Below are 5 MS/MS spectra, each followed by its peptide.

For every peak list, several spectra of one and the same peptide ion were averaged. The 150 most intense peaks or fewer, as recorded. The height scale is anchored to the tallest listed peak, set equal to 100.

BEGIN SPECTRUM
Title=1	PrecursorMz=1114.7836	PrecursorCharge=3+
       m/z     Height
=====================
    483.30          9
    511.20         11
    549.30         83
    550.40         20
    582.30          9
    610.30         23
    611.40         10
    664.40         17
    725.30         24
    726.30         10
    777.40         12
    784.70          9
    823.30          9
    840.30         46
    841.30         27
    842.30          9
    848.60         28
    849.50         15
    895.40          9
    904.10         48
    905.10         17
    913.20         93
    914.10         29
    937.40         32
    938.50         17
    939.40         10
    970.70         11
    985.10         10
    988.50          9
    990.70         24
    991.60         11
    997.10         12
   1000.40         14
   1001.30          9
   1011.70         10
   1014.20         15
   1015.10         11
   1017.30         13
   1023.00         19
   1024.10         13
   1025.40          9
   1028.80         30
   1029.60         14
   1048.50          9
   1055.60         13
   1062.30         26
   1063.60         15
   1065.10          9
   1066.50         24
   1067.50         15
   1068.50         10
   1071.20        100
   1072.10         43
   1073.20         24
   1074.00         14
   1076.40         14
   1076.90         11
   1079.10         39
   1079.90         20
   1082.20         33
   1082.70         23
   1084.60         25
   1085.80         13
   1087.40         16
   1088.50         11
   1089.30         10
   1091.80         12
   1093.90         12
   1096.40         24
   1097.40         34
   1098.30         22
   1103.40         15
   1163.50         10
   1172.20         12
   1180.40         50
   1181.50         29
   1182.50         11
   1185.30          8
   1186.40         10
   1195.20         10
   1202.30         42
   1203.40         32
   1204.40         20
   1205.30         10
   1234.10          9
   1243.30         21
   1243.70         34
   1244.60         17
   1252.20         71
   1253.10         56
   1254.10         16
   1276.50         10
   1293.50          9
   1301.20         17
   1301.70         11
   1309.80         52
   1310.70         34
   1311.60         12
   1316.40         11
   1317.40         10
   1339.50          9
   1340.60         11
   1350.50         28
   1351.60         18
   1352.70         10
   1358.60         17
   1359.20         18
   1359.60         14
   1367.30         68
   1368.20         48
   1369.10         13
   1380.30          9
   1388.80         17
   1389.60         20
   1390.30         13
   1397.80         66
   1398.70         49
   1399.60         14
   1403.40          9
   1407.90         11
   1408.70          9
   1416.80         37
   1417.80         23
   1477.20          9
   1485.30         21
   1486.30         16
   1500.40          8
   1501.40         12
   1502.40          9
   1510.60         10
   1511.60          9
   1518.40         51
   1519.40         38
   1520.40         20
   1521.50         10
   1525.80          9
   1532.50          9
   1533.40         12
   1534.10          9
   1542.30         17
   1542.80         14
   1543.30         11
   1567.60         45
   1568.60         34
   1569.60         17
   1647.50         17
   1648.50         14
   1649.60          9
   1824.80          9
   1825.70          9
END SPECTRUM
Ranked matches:
1) VC(cam)NHVDDC(cam)SDNSDEKGC(cam)GINEC(cam)LDSSISR (secure, 99%)
PTMs: carbamidomethylation on C2, carbamidomethylation on C8, carbamidomethylation on C17 and carbamidomethylation on C22 | Share of listed intensity explained: 46% | Backbone bonds with an ion: 22 of 28
Ions assigned:
y5 549.30
y7 777.40
y8 937.40
y9 1066.50
y10 1180.40
y11 1293.50
y12 1350.50
y13 1510.60
y14 1567.60
y15^2 848.60
y16 1824.80
y16^2 913.20
y19^2 1071.20
y21^2 1172.20
y22^2 1252.20
y23^2 1309.80
y24^2 1367.30
y25^2 1416.80
y26^2 1485.30
y27^2 1542.30
b4 511.20
b6 725.30
b7 840.30
b9 1087.40
b10 1202.30
b11 1316.40
b12 1403.40
b13 1518.40
b14 1647.50
b18^2 1025.40
b24^2 1397.80
y11-17 1276.50
b10-17 1185.30
b13-18 1500.40
b13-17 1501.40
y5+i 550.40
b6+i 726.30
b7+i 841.30
y8+i 938.50
y9+i 1067.50
b9+i 1088.50
y10+i 1181.50
b11+i 1317.40
y12+i 1351.60
b13-17+i 1502.40
y13+i 1511.60
b13+i 1519.40
y14+i 1568.60
b14+i 1648.50
y16+i 1825.70

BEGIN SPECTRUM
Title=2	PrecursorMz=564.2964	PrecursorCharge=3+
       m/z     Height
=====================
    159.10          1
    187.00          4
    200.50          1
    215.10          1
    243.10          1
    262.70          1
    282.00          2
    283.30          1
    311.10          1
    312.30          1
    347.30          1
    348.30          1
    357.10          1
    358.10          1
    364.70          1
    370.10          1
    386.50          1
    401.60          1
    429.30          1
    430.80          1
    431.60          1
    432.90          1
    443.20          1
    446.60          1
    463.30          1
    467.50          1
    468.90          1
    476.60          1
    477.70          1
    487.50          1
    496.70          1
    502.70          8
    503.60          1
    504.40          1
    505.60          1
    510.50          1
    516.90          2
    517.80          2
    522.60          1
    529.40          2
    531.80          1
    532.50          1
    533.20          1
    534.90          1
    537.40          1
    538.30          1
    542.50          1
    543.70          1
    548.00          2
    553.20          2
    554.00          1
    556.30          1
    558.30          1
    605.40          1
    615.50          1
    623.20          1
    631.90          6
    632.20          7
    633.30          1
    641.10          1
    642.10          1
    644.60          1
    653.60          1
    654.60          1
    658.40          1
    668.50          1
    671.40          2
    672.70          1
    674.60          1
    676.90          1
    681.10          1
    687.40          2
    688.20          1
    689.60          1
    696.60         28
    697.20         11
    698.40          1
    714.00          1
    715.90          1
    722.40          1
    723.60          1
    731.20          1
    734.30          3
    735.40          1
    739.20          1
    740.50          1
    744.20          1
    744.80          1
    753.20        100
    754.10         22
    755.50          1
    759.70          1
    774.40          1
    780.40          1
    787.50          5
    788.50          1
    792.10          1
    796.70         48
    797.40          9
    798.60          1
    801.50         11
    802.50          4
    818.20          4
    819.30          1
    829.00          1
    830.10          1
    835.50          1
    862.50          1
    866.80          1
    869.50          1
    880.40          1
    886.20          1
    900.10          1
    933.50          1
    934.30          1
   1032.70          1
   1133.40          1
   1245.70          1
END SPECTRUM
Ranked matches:
1) VSIEETVAKEEESLK (secure, 99%)
PTMs: none | Share of listed intensity explained: 62% | Backbone bonds with an ion: 5 of 14
Ions assigned:
y6 734.30
y11^2 632.20
y12^2 696.60
y13^2 753.20
y13^3 502.70
y14^2 796.70
b2 187.00
y12-18^2 687.40
y14-18^2 787.50
a8 801.50
y6+i 735.40

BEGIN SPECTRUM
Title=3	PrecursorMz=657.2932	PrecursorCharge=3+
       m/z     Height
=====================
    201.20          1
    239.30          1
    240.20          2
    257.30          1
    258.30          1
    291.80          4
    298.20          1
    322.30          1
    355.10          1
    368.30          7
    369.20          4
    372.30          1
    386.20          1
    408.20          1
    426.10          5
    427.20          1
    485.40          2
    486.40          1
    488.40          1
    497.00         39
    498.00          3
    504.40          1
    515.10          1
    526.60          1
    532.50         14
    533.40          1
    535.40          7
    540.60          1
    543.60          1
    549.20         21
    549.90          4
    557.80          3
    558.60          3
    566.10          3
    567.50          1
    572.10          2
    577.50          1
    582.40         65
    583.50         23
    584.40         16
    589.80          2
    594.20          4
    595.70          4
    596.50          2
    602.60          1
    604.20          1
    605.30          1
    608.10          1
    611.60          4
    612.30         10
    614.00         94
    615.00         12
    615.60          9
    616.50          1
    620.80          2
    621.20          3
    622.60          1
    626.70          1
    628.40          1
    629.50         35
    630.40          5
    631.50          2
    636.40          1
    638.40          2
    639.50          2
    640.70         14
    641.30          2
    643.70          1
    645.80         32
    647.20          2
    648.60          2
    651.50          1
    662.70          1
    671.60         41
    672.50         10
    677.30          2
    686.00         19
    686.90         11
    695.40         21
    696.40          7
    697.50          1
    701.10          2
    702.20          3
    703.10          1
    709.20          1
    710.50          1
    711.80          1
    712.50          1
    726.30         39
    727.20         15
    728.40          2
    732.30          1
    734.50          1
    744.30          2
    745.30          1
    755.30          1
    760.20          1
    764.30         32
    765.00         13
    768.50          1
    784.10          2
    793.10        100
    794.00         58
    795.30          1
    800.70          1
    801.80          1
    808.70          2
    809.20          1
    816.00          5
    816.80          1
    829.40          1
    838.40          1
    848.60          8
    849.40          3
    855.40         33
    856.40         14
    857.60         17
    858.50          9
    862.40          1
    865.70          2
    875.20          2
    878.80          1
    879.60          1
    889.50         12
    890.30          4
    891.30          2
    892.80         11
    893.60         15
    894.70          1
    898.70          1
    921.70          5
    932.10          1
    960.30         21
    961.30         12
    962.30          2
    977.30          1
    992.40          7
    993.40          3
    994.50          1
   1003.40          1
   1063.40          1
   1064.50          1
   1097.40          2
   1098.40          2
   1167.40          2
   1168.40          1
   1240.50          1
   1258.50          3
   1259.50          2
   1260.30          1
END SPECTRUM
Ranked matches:
1) QGAEGWDYAHC(cam)LPYFR (secure, 99%)
PTMs: carbamidomethylation on C11 | Share of listed intensity explained: 64% | Backbone bonds with an ion: 13 of 15
Ions assigned:
y3 485.40
y4 582.40
y4^2 291.80
y5 695.40
y6 855.40
y7 992.40
y7^2 497.00
y8^2 532.50
y9^2 614.00
y10^2 671.60
y11^2 764.30
y12^2 793.10
y13^2 857.60
y14^2 892.80
y15^2 921.70
b7 744.30
b10^2 558.60
y13-18^2 848.60
b3-17 240.20
b4-18 368.30
b6-17 612.30
b7-18 726.30
b10-18^2 549.20
b11-17 1258.50
b12-18^2 686.00
b14-18^2 816.00
b6 or b11-18^2 629.50
b15-18^2 or b8-18 889.50
y3+i 486.40
y4+i 583.50
y5+i 696.40
b7-18+i 727.20
b7+i 745.30
y6+i 856.40
y7+i 993.40
b11-17+i 1259.50

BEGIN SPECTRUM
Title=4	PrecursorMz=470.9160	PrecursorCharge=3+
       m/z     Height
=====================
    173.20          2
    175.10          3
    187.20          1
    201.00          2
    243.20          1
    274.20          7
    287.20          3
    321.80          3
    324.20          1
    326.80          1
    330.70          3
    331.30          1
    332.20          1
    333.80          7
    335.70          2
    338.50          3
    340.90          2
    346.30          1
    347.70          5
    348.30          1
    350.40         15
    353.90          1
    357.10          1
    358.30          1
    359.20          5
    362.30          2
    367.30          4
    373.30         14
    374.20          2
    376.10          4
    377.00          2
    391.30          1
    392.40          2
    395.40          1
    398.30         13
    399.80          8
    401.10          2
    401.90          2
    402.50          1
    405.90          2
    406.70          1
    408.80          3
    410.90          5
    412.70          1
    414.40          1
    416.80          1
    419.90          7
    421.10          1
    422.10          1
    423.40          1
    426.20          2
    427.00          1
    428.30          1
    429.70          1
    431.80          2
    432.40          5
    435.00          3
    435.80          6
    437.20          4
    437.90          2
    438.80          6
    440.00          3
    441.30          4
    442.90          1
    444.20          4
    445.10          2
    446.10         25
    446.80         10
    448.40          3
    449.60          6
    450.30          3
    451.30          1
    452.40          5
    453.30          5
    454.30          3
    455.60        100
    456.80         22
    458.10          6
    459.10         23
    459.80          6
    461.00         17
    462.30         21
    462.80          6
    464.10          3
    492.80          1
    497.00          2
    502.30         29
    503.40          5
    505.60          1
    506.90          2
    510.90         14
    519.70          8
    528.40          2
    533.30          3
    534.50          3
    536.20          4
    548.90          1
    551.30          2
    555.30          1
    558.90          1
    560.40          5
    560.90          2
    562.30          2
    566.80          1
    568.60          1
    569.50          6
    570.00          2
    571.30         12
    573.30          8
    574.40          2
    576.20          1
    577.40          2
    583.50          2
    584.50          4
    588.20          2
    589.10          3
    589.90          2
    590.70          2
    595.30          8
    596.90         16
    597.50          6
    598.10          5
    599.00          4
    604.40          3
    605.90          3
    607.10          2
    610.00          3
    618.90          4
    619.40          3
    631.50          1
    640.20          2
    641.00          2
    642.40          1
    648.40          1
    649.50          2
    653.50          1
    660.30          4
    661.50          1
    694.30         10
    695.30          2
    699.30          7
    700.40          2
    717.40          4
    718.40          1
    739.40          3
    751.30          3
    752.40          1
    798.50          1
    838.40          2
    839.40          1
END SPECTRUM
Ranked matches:
1) TVHAGEVGSAEVVR (secure, 99%)
PTMs: none | Share of listed intensity explained: 36% | Backbone bonds with an ion: 8 of 13
Ions assigned:
y1 175.10
y2 274.20
y3 373.30
y4 502.30
y5 573.30
y6 660.30
y7 717.40
b6 595.30
b7 694.30
b8 751.30
b9 838.40
b10^2 455.60
y7-18^2 350.40
y8-18^2 399.80
y12-18^2 596.90
b11-18^2 510.90
y3+i 374.20
y4+i 503.40
y5+i 574.40
b7+i 695.30
y7+i 718.40
b8+i 752.40
b9+i 839.40

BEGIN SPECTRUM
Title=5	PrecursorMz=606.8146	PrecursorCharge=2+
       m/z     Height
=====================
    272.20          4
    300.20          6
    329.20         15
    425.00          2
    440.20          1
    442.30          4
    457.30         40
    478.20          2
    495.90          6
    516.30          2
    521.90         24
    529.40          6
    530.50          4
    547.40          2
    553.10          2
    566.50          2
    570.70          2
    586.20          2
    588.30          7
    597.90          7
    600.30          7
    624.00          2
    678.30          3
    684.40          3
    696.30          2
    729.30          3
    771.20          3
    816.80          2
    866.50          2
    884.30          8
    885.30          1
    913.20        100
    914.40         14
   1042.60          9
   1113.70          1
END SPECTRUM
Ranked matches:
1) VAEPSEASLGPR (secure, 99%)
PTMs: none | Share of listed intensity explained: 79% | Backbone bonds with an ion: 7 of 11
Ions assigned:
y3 329.20
y4 442.30
y5 529.40
y6 600.30
y7 729.30
y9 913.20
y9^2 457.30
y10 1042.60
y10^2 521.90
b3 300.20
b7 684.40
b8 771.20
b9 884.30
b9-18 866.50
precursor-18^2 597.90
b9+i 885.30

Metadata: The sample was taken from Rattus norvegicus. Note that fragmentation was by CID. Fragment masses are of low resolution, good to about 0.5 m/z.